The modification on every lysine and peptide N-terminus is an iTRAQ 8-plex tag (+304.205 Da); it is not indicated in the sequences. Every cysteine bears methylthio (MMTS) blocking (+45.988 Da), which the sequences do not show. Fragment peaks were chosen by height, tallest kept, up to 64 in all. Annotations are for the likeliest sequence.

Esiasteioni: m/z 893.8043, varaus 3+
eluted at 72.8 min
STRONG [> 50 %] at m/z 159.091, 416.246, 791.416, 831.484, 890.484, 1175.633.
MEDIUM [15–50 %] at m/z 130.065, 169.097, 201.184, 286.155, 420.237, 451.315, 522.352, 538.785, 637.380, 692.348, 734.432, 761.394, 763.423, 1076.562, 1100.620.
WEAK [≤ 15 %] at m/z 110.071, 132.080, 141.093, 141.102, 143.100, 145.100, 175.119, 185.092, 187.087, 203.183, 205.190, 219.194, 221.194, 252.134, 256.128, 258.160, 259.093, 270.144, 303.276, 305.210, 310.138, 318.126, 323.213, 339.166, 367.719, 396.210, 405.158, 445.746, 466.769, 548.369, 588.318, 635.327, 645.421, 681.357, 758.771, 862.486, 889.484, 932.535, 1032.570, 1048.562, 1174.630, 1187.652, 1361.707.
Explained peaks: 159.091 -> imm. W, 831.484 -> y5+, 890.484 -> b6+, 791.416 -> b5+, 416.246 -> y5++, 1175.633 -> b8+, 1076.562 -> b7+, 522.352 -> y2+, 692.348 -> b4+, 1100.620 -> y8+, 734.432 -> y4+, 451.315 -> y1+, 169.097 -> internal-PA, 420.237 -> b1+, 286.155 -> internal-VW, 763.423 -> a5+, 637.380 -> y3+, 270.144 -> internal-PAT, 1048.562 -> a7+, 932.535 -> y6+, 635.327 -> b3+, 367.719 -> y4++, 141.102 -> internal-PA-CO, 1187.652 -> y9+, 1361.707 -> b9+, 305.210 -> whole tag, 258.160 -> internal-VW-CO, 252.134 -> internal-PAT-H2O, 318.126 -> internal-WM, 256.128 -> internal-SPA, 405.158 -> internal-WMS, 185.092 -> internal-SP, 466.769 -> y6++, 310.138 -> internal-PPD, 862.486 -> a6+
Best candidate: DSQGVVWVWMSPATPPDAK (0.99)
Matched intensity: 77%
Bonds covered: 16 of 18
Neutral mass: 2678.391 Da
Order taken from the database: S2-Q3, P12-A13

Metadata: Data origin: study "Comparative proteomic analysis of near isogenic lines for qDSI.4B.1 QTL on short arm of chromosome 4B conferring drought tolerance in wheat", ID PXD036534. Organism: Triticum aestivum. Conditions of this sample: strain: near-isogenic line pair qDSI.4B.1-8; material: flag leaf; time: 7 days after anthesis; fraction: 8. The digesting enzyme was trypsin. The mass spectrometer was Q Exactive HF.